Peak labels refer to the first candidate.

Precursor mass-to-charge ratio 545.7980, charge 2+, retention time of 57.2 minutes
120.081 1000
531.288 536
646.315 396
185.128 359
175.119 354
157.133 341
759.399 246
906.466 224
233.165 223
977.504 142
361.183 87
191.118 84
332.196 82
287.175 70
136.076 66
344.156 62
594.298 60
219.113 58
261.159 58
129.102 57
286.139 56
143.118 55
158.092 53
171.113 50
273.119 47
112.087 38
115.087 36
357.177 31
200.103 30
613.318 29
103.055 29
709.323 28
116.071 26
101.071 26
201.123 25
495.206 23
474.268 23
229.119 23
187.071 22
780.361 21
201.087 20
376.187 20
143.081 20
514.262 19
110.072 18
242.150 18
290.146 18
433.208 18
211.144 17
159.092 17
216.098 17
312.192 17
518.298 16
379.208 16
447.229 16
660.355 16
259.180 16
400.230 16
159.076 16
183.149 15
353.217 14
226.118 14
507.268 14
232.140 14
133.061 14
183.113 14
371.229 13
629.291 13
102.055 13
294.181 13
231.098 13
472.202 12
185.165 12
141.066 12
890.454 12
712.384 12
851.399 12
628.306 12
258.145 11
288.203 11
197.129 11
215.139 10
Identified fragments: 175.12 y1 +R | 290.15 y2 +D | 361.18 y3 +A | 474.27 y4 +I | 531.29 y5 +G | 646.32 y6 +D | 759.40 y7 +L | 906.47 y8 +F | 977.50 y9 +A | 185.13 b2 +IA | 332.20 b3 +F | 158.09 y1-NH3 | 273.12 y2-NH3 | 344.16 y3-NH3 | 514.26 y5-NH3 | 628.31 y6-H2O | 629.29 y6-NH3 | 157.13 a2 | 143.12 int(GI-CO) | 159.08 int(AD-CO) | 171.11 int(GI) | 187.07 int(AD) | 191.12 int(AF-CO) | 201.12 int(LD-CO) | 219.11 int(AF) | 229.12 int(LD) | 233.17 int(FL-CO) | 242.15 int(GIA) | 261.16 int(FL) | 286.14 int(LDG) | 357.18 int(DGIA) | 376.19 int(FLD) | 433.21 int(FLDG) | 112.09 immonium R-NH3 | 120.08 immonium F
Proposed peptide: IAFLDGIADR
Match probability: 99%
Modified residues: none | Formula: C49H79N13O15 | Intensity explained: 83% | Backbone bonds with an ion: 9 of 9 | Organism: Synechococcus elongatus

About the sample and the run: The sample material stems from Synechococcus elongatus PCC 7942 = FACHB-805. Conditions of this sample: strain: PCC 7942; material: isolated thylakoid membranes; genotype: wild type; medium: BG11; treatment: growth light (40 µmol photons m-2 s-1); time: 14 days. Peptides were generated by digestion with trypsin. Instrument = Q Exactive.